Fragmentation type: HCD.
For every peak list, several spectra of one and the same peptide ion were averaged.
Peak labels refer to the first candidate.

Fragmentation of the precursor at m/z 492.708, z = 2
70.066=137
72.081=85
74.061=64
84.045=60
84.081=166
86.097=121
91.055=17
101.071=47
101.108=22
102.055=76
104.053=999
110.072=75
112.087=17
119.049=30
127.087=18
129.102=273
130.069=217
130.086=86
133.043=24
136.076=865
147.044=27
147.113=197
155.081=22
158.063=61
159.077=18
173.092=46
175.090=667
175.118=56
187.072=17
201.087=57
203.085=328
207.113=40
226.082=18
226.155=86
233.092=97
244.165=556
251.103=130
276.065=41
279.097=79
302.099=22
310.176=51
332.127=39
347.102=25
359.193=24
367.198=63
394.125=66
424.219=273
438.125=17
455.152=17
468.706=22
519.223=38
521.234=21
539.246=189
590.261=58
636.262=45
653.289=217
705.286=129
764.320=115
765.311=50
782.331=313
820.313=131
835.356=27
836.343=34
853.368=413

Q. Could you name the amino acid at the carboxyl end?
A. Lysine, i.e. K.

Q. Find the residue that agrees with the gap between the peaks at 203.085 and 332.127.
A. Spacing 129.042 -> glutamate (E), residue mass 129.043.

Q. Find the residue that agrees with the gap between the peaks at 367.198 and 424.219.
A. A gap of 57.021 fits glycine (G), residue mass 57.021.

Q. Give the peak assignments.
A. y_1 = 147.113 | y_2 = 310.176 | y_3 = 367.198 | y_4 = 424.219 | y_5 = 539.246 | y_6 = 653.289 | y_7 = 782.331 | y_8 = 853.368 | b_2 = 203.085 | b_3 = 332.127 | y_1-H2O = 129.102 | y_1-NH3 = 130.086 | y_6-NH3 = 636.262 | y_7-H2O = 764.320 | y_7-NH3 = 765.311 | y_8-H2O = 835.356 | y_8-NH3 = 836.343 | a_2 = 175.090 | int(AE-CO) = 173.092 | int(AE) = 201.087 | Imm-E-H2O = 84.045 | Imm-K-NH3 = 84.081 | Imm-K = 101.108 | Imm-E = 102.055 | Imm-M = 104.053 | Imm-Y = 136.076

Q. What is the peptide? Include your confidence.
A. MAENN[Deamidated]GGYK
Confidence: very high, 99%

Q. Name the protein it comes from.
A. Fructose-bisphosphate aldolase class 1 (fbaB, P0A991), residues 240 to 248.

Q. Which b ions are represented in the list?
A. b2 and b3.

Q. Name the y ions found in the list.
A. y1, y2, y3, y4, y5, y6, y7 and y8.